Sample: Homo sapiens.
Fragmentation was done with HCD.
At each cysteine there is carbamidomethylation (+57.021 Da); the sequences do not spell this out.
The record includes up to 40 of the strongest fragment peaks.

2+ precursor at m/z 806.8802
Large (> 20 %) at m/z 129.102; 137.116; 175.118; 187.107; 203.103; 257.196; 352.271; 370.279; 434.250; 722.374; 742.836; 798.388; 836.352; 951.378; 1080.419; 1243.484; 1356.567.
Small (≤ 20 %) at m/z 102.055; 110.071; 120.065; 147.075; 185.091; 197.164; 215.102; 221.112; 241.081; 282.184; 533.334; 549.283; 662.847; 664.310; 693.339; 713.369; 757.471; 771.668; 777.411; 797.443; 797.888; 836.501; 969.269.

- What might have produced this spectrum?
  * KKIYEDGDDDMKR, probable, 90%

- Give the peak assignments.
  [(1243.484, "y10"), (1356.567, "y11"), (434.250, "y3"), (836.352, "y7"), (175.118, "y1"), (370.279, "b3"), (1080.419, "y9"), (742.836, "y12 2+"), (352.271, "b3-H2O"), (257.196, "b2"), (951.378, "y8"), (664.310, "y5"), (549.283, "y4"), (777.411, "b6"), (102.055, "E immonium")]

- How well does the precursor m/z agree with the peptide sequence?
  Theory gives m/z 806.8854; the error is then -6.5 ppm.

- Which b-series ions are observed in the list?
  b2, b3 and b6.